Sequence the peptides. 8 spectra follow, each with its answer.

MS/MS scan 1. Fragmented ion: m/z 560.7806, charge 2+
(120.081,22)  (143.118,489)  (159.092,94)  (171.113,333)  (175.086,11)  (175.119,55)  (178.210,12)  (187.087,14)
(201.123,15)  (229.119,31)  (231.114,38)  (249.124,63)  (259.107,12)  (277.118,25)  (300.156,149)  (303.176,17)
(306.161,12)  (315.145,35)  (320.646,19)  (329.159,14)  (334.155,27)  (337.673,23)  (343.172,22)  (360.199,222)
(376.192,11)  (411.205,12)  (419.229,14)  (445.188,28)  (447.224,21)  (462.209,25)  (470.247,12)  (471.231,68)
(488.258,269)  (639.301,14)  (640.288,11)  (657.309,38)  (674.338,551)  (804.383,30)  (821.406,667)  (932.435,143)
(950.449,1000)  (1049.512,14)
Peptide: AVEFWQGQR (0.99)
Formula: C51H73N15O14
Matched intensity: 96%
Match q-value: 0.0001
Ion assignments:
(120.081,22) [imm(F)]  (143.118,489) [a2]  (159.092,94) [imm(W)]  (171.113,333) [b2]  (175.086,11) [n/a]  (175.119,55) [y1]  (178.210,12) [n/a]  (187.087,14) [n/a]
(201.123,15) [internal VE-28]  (229.119,31) [internal VE]  (231.114,38) [n/a]  (249.124,63) [internal EF-28]  (259.107,12) [internal EF-18]  (277.118,25) [internal EF]  (300.156,149) [b3]  (303.176,17) [y2]
(306.161,12) [internal FW-28]  (315.145,35) [internal WQ]  (320.646,19) [n/a]  (329.159,14) [y5-17(2+)]  (334.155,27) [internal FW]  (337.673,23) [y5(2+)]  (343.172,22) [y3-17]  (360.199,222) [y3]
(376.192,11) [n/a]  (411.205,12) [y6(2+)]  (419.229,14) [a4]  (445.188,28) [n/a]  (447.224,21) [b4]  (462.209,25) [n/a]  (470.247,12) [y4-18]  (471.231,68) [y4-17]
(488.258,269) [y4]  (639.301,14) [n/a]  (640.288,11) [n/a]  (657.309,38) [y5-17]  (674.338,551) [y5]  (804.383,30) [y6-17]  (821.406,667) [y6]  (932.435,143) [y7-18]
(950.449,1000) [y7]  (1049.512,14) [y8]

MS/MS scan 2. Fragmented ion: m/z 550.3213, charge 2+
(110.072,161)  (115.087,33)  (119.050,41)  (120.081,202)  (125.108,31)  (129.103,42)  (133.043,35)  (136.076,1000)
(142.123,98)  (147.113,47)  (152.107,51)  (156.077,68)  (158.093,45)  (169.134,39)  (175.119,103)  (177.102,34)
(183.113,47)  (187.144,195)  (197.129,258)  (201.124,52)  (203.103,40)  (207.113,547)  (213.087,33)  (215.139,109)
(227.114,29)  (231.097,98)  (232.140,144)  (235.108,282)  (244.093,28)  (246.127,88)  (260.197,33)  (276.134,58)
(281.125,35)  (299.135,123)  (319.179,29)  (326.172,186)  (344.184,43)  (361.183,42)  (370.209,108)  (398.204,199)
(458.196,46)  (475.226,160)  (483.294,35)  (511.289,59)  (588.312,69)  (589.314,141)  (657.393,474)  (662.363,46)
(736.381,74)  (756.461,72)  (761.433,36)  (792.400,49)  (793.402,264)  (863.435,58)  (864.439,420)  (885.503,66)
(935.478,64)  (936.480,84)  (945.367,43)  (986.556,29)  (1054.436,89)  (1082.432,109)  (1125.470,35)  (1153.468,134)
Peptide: LTEVPSNVLK (0.99)
Formula: C49H86N12O16
Matched intensity: 26%
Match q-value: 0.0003
Species: Spodoptera frugiperda
Ion assignments:
(110.072,161) [n/a]  (115.087,33) [n/a]  (119.050,41) [n/a]  (120.081,202) [n/a]  (125.108,31) [n/a]  (129.103,42) [y1-18]  (133.043,35) [n/a]  (136.076,1000) [n/a]
(142.123,98) [n/a]  (147.113,47) [y1]  (152.107,51) [n/a]  (156.077,68) [n/a]  (158.093,45) [n/a]  (169.134,39) [n/a]  (175.119,103) [n/a]  (177.102,34) [n/a]
(183.113,47) [n/a]  (187.144,195) [a2]  (197.129,258) [b2-18]  (201.124,52) [n/a]  (203.103,40) [n/a]  (207.113,547) [n/a]  (213.087,33) [n/a]  (215.139,109) [b2]
(227.114,29) [n/a]  (231.097,98) [n/a]  (232.140,144) [n/a]  (235.108,282) [n/a]  (244.093,28) [n/a]  (246.127,88) [n/a]  (260.197,33) [y2]  (276.134,58) [n/a]
(281.125,35) [internal PSN-18]  (299.135,123) [internal PSN]  (319.179,29) [n/a]  (326.172,186) [b3-18]  (344.184,43) [b3]  (361.183,42) [n/a]  (370.209,108) [n/a]  (398.204,199) [internal VPSN]
(458.196,46) [n/a]  (475.226,160) [n/a]  (483.294,35) [n/a]  (511.289,59) [internal PSNVL]  (588.312,69) [n/a]  (589.314,141) [n/a]  (657.393,474) [y6]  (662.363,46) [n/a]
(736.381,74) [n/a]  (756.461,72) [y7]  (761.433,36) [n/a]  (792.400,49) [n/a]  (793.402,264) [n/a]  (863.435,58) [n/a]  (864.439,420) [n/a]  (885.503,66) [y8]
(935.478,64) [n/a]  (936.480,84) [n/a]  (945.367,43) [n/a]  (986.556,29) [y9]  (1054.436,89) [n/a]  (1082.432,109) [n/a]  (1125.470,35) [n/a]  (1153.468,134) [n/a]

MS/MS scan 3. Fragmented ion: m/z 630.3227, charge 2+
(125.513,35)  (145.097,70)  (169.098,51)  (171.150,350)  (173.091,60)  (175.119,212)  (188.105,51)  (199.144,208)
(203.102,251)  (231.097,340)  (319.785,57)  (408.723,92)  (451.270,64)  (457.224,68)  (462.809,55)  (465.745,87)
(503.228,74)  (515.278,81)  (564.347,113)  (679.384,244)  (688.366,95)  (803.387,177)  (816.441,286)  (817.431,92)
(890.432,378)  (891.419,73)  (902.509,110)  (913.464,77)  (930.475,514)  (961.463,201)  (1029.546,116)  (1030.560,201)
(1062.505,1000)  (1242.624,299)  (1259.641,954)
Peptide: TEVNHDILYR (0.99)
Formula: C55H86N16O18
Matched intensity: 49%
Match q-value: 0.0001
Ion assignments:
(125.513,35) [n/a]  (145.097,70) [n/a]  (169.098,51) [n/a]  (171.150,350) [n/a]  (173.091,60) [n/a]  (175.119,212) [y1]  (188.105,51) [n/a]  (199.144,208) [n/a]
(203.102,251) [a2]  (231.097,340) [b2]  (319.785,57) [n/a]  (408.723,92) [y6(2+)]  (451.270,64) [y3]  (457.224,68) [y7-17(2+)]  (462.809,55) [n/a]  (465.745,87) [y7(2+)]
(503.228,74) [n/a]  (515.278,81) [y8(2+)]  (564.347,113) [y4]  (679.384,244) [y5]  (688.366,95) [n/a]  (803.387,177) [n/a]  (816.441,286) [y6]  (817.431,92) [n/a]
(890.432,378) [n/a]  (891.419,73) [n/a]  (902.509,110) [n/a]  (913.464,77) [y7-17]  (930.475,514) [y7]  (961.463,201) [n/a]  (1029.546,116) [y8]  (1030.560,201) [n/a]
(1062.505,1000) [n/a]  (1242.624,299) [n/a]  (1259.641,954) [precursor]

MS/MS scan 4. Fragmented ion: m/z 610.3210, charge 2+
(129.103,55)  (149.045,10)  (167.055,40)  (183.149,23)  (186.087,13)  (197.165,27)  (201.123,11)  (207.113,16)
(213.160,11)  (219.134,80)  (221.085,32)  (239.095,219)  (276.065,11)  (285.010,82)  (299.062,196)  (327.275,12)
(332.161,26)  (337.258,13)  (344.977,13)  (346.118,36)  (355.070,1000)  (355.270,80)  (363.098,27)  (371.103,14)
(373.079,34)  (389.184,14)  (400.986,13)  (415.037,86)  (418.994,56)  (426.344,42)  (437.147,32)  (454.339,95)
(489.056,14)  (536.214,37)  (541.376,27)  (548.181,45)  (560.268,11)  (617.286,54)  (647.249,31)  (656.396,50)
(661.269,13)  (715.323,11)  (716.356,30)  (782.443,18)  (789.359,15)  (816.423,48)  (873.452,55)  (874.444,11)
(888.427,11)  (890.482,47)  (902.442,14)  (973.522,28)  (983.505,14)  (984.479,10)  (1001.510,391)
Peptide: KIIVSDC[+57.0215]GQLS (0.99)
Formula: C51H90N14O18S
Matched intensity: 29%
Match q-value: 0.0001
Species: Trichoplusia ni
Ion assignments:
(129.103,55) [n/a]  (149.045,10) [n/a]  (167.055,40) [n/a]  (183.149,23) [n/a]  (186.087,13) [n/a]  (197.165,27) [n/a]  (201.123,11) [y2-18]  (207.113,16) [n/a]
(213.160,11) [n/a]  (219.134,80) [y2]  (221.085,32) [n/a]  (239.095,219) [n/a]  (276.065,11) [n/a]  (285.010,82) [n/a]  (299.062,196) [n/a]  (327.275,12) [a3]
(332.161,26) [n/a]  (337.258,13) [b3-18]  (344.977,13) [n/a]  (346.118,36) [internal C[+57.0215]GQ]  (355.070,1000) [n/a]  (355.270,80) [b3]  (363.098,27) [internal SDC[+57.0215]]  (371.103,14) [n/a]
(373.079,34) [n/a]  (389.184,14) [n/a]  (400.986,13) [n/a]  (415.037,86) [n/a]  (418.994,56) [n/a]  (426.344,42) [a4]  (437.147,32) [n/a]  (454.339,95) [b4]
(489.056,14) [n/a]  (536.214,37) [n/a]  (541.376,27) [b5]  (548.181,45) [n/a]  (560.268,11) [n/a]  (617.286,54) [n/a]  (647.249,31) [n/a]  (656.396,50) [b6]
(661.269,13) [y6-18]  (715.323,11) [n/a]  (716.356,30) [n/a]  (782.443,18) [n/a]  (789.359,15) [n/a]  (816.423,48) [b7]  (873.452,55) [b8]  (874.444,11) [n/a]
(888.427,11) [n/a]  (890.482,47) [n/a]  (902.442,14) [n/a]  (973.522,28) [n/a]  (983.505,14) [b9-18]  (984.479,10) [b9-17]  (1001.510,391) [b9]

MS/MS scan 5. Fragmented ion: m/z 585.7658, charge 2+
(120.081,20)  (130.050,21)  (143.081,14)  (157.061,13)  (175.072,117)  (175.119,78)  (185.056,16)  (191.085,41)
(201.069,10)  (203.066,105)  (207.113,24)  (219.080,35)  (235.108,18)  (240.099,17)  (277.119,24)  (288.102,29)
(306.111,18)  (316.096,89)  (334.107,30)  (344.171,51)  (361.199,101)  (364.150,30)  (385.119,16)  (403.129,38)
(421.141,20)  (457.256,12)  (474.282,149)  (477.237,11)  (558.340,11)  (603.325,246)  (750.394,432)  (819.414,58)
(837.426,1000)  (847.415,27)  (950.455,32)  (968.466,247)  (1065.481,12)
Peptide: DSMSFEIWR (0.99)
Formula: C52H75N13O16S
Matched intensity: 95%
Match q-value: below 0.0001
Species: Trichoplusia ni
Ion assignments:
(120.081,20) [imm(F)]  (130.050,21) [n/a]  (143.081,14) [n/a]  (157.061,13) [n/a]  (175.072,117) [a2]  (175.119,78) [y1]  (185.056,16) [b2-18]  (191.085,41) [internal SM-28]
(201.069,10) [internal SM-18]  (203.066,105) [b2]  (207.113,24) [internal SF-28]  (219.080,35) [internal SM]  (235.108,18) [internal SF]  (240.099,17) [n/a]  (277.119,24) [internal FE]  (288.102,29) [n/a]
(306.111,18) [a3]  (316.096,89) [b3-18]  (334.107,30) [b3]  (344.171,51) [y2-17]  (361.199,101) [y2]  (364.150,30) [internal SFE]  (385.119,16) [n/a]  (403.129,38) [b4-18]
(421.141,20) [b4]  (457.256,12) [y3-17]  (474.282,149) [y3]  (477.237,11) [internal SFEI]  (558.340,11) [n/a]  (603.325,246) [y4]  (750.394,432) [y5]  (819.414,58) [y6-18]
(837.426,1000) [y6]  (847.415,27) [n/a]  (950.455,32) [y7-18]  (968.466,247) [y7]  (1065.481,12) [n/a]

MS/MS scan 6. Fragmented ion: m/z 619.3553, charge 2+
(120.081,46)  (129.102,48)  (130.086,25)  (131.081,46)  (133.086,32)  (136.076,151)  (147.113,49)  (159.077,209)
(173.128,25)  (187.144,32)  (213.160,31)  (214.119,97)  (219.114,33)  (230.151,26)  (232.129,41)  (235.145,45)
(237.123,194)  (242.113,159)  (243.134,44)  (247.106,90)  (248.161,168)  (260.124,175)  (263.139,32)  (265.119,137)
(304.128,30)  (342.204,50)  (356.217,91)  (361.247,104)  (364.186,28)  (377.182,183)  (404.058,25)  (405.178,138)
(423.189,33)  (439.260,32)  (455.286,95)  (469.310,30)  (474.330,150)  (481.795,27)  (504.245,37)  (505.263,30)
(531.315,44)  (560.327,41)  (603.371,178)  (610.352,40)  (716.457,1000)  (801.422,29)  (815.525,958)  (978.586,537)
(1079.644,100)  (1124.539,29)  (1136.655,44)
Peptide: TGTYVIELLTK (0.99)
Formula: C57H96N12O18
Matched intensity: 89%
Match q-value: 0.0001
Ion assignments:
(120.081,46) [n/a]  (129.102,48) [y1-18]  (130.086,25) [y1-17]  (131.081,46) [a2]  (133.086,32) [n/a]  (136.076,151) [imm(Y)]  (147.113,49) [y1]  (159.077,209) [b2]
(173.128,25) [n/a]  (187.144,32) [n/a]  (213.160,31) [internal VI]  (214.119,97) [n/a]  (219.114,33) [n/a]  (230.151,26) [y2-18]  (232.129,41) [a3]  (235.145,45) [internal YV-28]
(237.123,194) [internal TY-28]  (242.113,159) [b3-18]  (243.134,44) [internal IE]  (247.106,90) [internal TY-18]  (248.161,168) [y2]  (260.124,175) [b3]  (263.139,32) [internal YV]  (265.119,137) [internal TY]
(304.128,30) [n/a]  (342.204,50) [internal VIE]  (356.217,91) [internal IEL]  (361.247,104) [y3]  (364.186,28) [internal TYV]  (377.182,183) [n/a]  (404.058,25) [n/a]  (405.178,138) [b4-18]
(423.189,33) [b4]  (439.260,32) [n/a]  (455.286,95) [internal VIEL]  (469.310,30) [n/a]  (474.330,150) [y4]  (481.795,27) [n/a]  (504.245,37) [b5-18]  (505.263,30) [internal YVIE]
(531.315,44) [y9-18(2+)]  (560.327,41) [n/a]  (603.371,178) [y5]  (610.352,40) [precursor-18(2+)]  (716.457,1000) [y6]  (801.422,29) [n/a]  (815.525,958) [y7]  (978.586,537) [y8]
(1079.644,100) [y9]  (1124.539,29) [n/a]  (1136.655,44) [y10]

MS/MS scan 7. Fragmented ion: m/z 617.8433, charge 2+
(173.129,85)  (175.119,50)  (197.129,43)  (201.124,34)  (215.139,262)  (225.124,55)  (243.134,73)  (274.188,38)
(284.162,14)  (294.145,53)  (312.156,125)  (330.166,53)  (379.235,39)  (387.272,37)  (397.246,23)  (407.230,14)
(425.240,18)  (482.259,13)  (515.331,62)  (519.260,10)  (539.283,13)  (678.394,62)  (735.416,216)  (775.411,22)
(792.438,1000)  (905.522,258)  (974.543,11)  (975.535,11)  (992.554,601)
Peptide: ELSLGGYQIVR (0.99)
Formula: C55H91N15O17
Matched intensity: 94%
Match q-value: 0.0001
Species: Trichoplusia ni
Ion assignments:
(173.129,85) [internal LS-28]  (175.119,50) [y1]  (197.129,43) [n/a]  (201.124,34) [internal LS]  (215.139,262) [a2]  (225.124,55) [b2-18]  (243.134,73) [b2]  (274.188,38) [y2]
(284.162,14) [n/a]  (294.145,53) [n/a]  (312.156,125) [b3-18]  (330.166,53) [b3]  (379.235,39) [n/a]  (387.272,37) [y3]  (397.246,23) [n/a]  (407.230,14) [n/a]
(425.240,18) [b4-18]  (482.259,13) [b5-18]  (515.331,62) [y4]  (519.260,10) [n/a]  (539.283,13) [b6-18]  (678.394,62) [y5]  (735.416,216) [y6]  (775.411,22) [y7-17]
(792.438,1000) [y7]  (905.522,258) [y8]  (974.543,11) [y9-18]  (975.535,11) [y9-17]  (992.554,601) [y9]

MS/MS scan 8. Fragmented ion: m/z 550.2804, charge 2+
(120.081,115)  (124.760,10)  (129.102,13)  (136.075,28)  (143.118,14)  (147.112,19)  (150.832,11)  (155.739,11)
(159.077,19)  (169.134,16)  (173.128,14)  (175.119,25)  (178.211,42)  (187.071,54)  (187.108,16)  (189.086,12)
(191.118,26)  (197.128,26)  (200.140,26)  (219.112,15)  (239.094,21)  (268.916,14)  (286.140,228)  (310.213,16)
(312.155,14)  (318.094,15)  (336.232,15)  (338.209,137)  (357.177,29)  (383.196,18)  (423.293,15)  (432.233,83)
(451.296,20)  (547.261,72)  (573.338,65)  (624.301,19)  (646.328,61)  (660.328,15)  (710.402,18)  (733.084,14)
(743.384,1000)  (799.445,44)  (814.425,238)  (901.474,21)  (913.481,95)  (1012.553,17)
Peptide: ADVAPVDAWR (0.99)
Formula: C49H74N14O15
Matched intensity: 70%
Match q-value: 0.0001
Ion assignments:
(120.081,115) [n/a]  (124.760,10) [n/a]  (129.102,13) [n/a]  (136.075,28) [n/a]  (143.118,14) [n/a]  (147.112,19) [n/a]  (150.832,11) [n/a]  (155.739,11) [n/a]
(159.077,19) [a2]  (169.134,16) [internal PV-28]  (173.128,14) [n/a]  (175.119,25) [y1]  (178.211,42) [n/a]  (187.071,54) [b2]  (187.108,16) [n/a]  (189.086,12) [n/a]
(191.118,26) [n/a]  (197.128,26) [internal PV]  (200.140,26) [n/a]  (219.112,15) [n/a]  (239.094,21) [n/a]  (268.916,14) [n/a]  (286.140,228) [b3]  (310.213,16) [n/a]
(312.155,14) [internal PVD]  (318.094,15) [n/a]  (336.232,15) [n/a]  (338.209,137) [n/a]  (357.177,29) [b4]  (383.196,18) [n/a]  (423.293,15) [n/a]  (432.233,83) [y3]
(451.296,20) [n/a]  (547.261,72) [y4]  (573.338,65) [n/a]  (624.301,19) [n/a]  (646.328,61) [y5]  (660.328,15) [n/a]  (710.402,18) [n/a]  (733.084,14) [n/a]
(743.384,1000) [y6]  (799.445,44) [n/a]  (814.425,238) [y7]  (901.474,21) [n/a]  (913.481,95) [y8]  (1012.553,17) [n/a]

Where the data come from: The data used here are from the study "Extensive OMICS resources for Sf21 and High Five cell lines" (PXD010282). Organisms in this study: Spodoptera frugiperda and Trichoplusia ni. Proteins were cut into peptides with trypsin. Note that fragments of known charge are reported as if singly charged.